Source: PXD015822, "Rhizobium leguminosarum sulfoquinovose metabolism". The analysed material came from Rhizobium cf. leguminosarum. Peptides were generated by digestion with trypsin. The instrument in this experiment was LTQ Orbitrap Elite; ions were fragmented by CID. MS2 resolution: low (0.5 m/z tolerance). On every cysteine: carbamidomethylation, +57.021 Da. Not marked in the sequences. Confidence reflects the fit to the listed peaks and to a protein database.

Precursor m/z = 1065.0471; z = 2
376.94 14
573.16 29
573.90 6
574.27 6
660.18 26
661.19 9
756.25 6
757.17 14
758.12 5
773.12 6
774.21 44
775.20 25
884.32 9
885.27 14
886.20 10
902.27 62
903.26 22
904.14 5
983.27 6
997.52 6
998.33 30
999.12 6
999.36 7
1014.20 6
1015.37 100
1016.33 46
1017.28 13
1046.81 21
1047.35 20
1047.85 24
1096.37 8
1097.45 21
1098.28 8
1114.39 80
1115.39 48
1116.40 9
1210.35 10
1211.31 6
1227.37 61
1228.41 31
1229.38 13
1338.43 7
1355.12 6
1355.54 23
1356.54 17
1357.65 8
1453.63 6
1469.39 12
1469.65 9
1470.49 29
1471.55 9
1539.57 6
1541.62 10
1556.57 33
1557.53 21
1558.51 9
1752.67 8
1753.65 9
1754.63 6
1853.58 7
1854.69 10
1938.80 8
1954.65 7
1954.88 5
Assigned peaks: y3 (376.94), y5 (573.16), y6 (660.18), y7 (774.21), y8 (902.27), y9 (1015.37), y10 (1114.39), y12 (1356.54), y13 (1470.49), y14 (1541.62), b7 (773.12), b12 (1355.54), b13 (1469.65), b14 (1556.57), b16 (1752.67), b18 (1954.65), y7-NH3 (757.17), y10-NH3 (1097.45), y13-NH3 (1453.63), b10-H2O (1096.37), b11-NH3 (1210.35), b12-NH3 (1338.43), b14-NH3 (1539.57), y8-H2O or b8-H2O (884.32), y8-NH3 or b8-NH3 (885.27), y9-NH3 or b9-NH3 (998.33), y11 or b11 (1227.37), y6 iso1 (661.19), y7-NH3 iso1 (758.12), y7 iso1 (775.20), y8 iso1 (903.26), y9 iso1 (1016.33), y10-NH3 iso1 (1098.28), y10 iso1 (1115.39), b11-NH3 iso1 (1211.31), y12 iso1 (1357.65), y13 iso1 (1471.55), b14 iso1 (1557.53), b16 iso1 (1753.65)
Peptide candidates: {"IVEDMANEIVLQNSPVTTR": 0.99}
Mods: none; Precursor mass error: -1.8 ppm; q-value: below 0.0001; Order not shown by the fragments: I1-M5, E8-I9, P15-V16